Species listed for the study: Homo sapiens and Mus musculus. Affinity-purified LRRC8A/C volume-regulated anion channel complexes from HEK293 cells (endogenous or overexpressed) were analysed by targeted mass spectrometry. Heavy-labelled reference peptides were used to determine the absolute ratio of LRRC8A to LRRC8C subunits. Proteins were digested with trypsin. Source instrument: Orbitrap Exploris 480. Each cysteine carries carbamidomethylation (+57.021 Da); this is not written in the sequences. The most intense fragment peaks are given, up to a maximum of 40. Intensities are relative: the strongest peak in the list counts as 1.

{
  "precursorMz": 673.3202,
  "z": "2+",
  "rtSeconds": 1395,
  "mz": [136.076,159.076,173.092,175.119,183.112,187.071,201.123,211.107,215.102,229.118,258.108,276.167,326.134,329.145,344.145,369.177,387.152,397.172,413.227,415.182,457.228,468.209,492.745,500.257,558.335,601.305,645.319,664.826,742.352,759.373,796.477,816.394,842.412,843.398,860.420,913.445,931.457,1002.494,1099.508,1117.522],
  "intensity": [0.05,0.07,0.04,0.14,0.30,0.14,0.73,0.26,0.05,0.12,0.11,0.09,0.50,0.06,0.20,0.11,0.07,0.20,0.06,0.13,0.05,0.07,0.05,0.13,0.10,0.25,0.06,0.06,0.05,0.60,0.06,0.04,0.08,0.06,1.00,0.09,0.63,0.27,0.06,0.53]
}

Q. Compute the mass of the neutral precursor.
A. From (m/z − 1.00728) × 2 we get 1344.626 Da.

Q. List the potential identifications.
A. EVDAATSATSHTR (0.99)

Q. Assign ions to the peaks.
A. y1 (175.119), y2 (276.167), y3 (413.227), y4 (500.257), y5 (601.305), y7 (759.373), y8 (860.420), y9 (931.457), y10 (1002.494), y11 (1117.522), b2 (229.118), b3 (344.145), b4 (415.182), y7-17 (742.352), y8-18 (842.412), y8-17 (843.398), y9-18 (913.445), y9-18^2+ (457.228), y10-18^2+ (492.745), y11-18 (1099.508), b2-18 (211.107), b3-18 (326.134), b4-18 (397.172), b5-18 (468.209), a2 (201.123), int(SA) (159.076), int(AT) (173.092), int(DA) (187.071), int(VD) (215.102), int(DAA) (258.108)